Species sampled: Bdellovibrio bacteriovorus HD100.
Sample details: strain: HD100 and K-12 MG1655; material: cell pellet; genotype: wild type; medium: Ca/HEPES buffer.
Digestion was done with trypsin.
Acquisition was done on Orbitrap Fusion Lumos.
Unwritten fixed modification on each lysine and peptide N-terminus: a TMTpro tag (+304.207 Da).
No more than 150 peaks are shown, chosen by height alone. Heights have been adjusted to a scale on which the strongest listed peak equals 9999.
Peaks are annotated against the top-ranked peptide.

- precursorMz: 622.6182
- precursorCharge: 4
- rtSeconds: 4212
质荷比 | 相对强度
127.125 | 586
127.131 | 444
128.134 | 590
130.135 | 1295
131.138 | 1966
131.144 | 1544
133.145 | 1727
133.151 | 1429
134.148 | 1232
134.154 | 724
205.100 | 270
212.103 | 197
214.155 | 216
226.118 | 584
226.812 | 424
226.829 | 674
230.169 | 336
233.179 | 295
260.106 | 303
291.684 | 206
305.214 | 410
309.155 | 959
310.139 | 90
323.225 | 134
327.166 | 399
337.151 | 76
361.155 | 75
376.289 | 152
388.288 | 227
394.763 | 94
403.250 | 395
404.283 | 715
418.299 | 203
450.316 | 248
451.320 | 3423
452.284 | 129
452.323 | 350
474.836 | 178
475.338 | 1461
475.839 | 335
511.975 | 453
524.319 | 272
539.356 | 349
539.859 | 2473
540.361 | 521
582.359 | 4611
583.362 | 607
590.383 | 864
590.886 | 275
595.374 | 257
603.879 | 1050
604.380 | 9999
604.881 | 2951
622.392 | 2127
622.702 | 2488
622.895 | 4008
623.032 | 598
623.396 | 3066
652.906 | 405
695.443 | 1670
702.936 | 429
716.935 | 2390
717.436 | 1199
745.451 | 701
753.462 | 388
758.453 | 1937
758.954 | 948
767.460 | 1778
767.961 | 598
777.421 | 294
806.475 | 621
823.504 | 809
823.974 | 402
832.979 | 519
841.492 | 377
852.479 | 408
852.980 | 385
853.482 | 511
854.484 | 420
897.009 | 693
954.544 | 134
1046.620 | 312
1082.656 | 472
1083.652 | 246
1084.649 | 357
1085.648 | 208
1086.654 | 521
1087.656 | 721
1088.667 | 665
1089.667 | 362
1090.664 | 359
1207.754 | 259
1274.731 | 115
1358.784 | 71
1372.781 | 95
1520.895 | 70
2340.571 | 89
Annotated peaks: y_1 +K (451.320), y_2 +M (582.359), y_2(2+) (291.684), y_3 +I (695.443), y_4 +Q (823.504), y_5 +M (954.544), b_1 +V (404.283), b_3(2+) +LK (475.338), b_4(2+) +E (539.859), b_5 +E (1207.754), b_5(2+) (604.380), b_6(2+) +P (652.906), b_7(2+) +Q (716.935), b_8(2+) +T (767.460), b_9(2+) +M (832.979), b_10(2+) +Q (897.009), y_4-NH3 (806.475), b_5-H2O(2+) (595.374), b_8-H2O(2+) (758.453), b_9-H2O(2+) (823.974), a_1 (376.289), internal PQ (226.118), internal MQ (260.106), internal PQT-H2O (309.155), internal PQT (327.166), internal QTM (361.155), cleaved tag (305.214), tag reporter (127.125), tag reporter (127.131), tag reporter (128.134), tag reporter (130.135), tag reporter (131.138), tag reporter (131.144), tag reporter (133.145), tag reporter (133.151), tag reporter (134.148), tag reporter (134.154), y_1+i (452.323), b_3(2+)+i (475.839), b_4(2+)+i (540.361), y_2+i (583.362), b_5(2+)+i (604.881), b_7(2+)+i (717.436), b_8-H2O(2+)+i (758.954), b_8(2+)+i (767.961)
ID: VLKEEPQTMQIMK - 99%
Mass error: +0.6 ppm
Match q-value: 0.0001
Protein: Putative secreted protein (Bd0993, Q6MP71)
Precursor neutral mass: 2486.444 Da
Residues whose order the peaks leave open: L2-K3